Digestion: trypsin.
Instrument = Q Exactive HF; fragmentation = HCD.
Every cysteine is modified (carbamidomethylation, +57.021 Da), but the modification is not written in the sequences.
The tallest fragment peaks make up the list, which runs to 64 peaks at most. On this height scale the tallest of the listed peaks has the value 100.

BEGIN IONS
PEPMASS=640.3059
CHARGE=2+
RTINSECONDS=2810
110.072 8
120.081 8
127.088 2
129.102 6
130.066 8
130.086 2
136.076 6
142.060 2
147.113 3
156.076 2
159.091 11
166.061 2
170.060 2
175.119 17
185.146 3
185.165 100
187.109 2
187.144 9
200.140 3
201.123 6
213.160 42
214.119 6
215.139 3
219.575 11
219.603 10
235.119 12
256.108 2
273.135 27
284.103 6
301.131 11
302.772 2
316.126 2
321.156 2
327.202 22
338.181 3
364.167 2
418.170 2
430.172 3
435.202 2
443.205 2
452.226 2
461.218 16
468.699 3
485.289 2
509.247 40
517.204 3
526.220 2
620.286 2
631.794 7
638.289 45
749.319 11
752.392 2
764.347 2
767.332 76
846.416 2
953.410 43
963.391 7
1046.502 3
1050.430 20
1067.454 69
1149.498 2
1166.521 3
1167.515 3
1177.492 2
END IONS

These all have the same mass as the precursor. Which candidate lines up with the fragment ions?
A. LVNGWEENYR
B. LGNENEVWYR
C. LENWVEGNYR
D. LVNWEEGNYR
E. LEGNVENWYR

D, that is, LVNWEEGNYR. How many b and y ions does each candidate match? 8 for A, 3 for B, 6 for C, 11 for D and 4 for E.

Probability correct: 99%
Explained peaks: 136.076 imm Y, 159.091 imm W, 175.119 y1, 185.165 a2, 213.160 b2, 214.119 internal-VN, 273.135 internal-NW-CO, 301.131 internal-NW, 321.156 y2-NH3, 327.202 b3, 338.181 y2, 430.172 internal-NWE, 435.202 y3-NH3, 452.226 y3, 468.699 y7-NH3 2+, 509.247 y4, 631.794 precursor-NH3 2+, 638.289 y5, 749.319 y6-H2O, 767.332 y6, 953.410 y7, 1050.430 y8-NH3, 1067.454 y8, 1149.498 y9-NH3, 1166.521 y9, 1167.515 y9 M+1